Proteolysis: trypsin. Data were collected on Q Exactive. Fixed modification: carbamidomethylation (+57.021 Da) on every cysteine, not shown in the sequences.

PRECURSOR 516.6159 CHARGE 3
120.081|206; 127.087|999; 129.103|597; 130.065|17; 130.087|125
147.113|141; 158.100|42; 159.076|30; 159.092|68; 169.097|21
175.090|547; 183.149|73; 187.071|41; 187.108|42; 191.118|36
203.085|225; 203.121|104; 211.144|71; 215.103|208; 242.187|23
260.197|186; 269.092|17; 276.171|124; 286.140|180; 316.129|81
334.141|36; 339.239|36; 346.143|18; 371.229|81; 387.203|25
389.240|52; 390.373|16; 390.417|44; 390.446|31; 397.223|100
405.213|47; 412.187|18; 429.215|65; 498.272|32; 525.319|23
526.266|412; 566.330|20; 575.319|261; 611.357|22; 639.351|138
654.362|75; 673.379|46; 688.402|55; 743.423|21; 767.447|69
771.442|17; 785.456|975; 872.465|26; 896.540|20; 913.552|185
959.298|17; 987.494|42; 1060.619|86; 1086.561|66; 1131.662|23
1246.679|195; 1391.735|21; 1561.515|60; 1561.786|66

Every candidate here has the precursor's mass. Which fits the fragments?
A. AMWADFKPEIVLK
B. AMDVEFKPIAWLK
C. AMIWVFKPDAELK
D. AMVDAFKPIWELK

AMVDAFKPIWELK, option D.

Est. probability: 0.99
Peak labels: 147.113: y1; 260.197: y2; 389.240: y3; 575.319: y4; 688.402: y5; 785.456: y6; 913.552: y7; 1060.619: y8; 1131.662: y9; 566.330: y9++; 1246.679: y10; 673.379: y11++; 203.085: b2; 129.103: y1-H2O; 130.087: y1-NH3; 242.187: y2-H2O; 371.229: y3-H2O; 767.447: y6-H2O; 175.090: a2; 159.076: int DA-CO; 183.149: int PI-CO; 187.071: int DA; 187.108: int VD-CO; 211.144: int PI; 215.103: int VD; 276.171: int FK; 286.140: int VDA; 316.129: int WE; 334.141: int DAF; 339.239: int KPI; 346.143: int MVD; 397.223: int PIW; 429.215: int IWE; 525.319: int KPIW; 526.266: int PIWE; 639.351: int PIWEL; 120.081: imm F; 159.092: imm W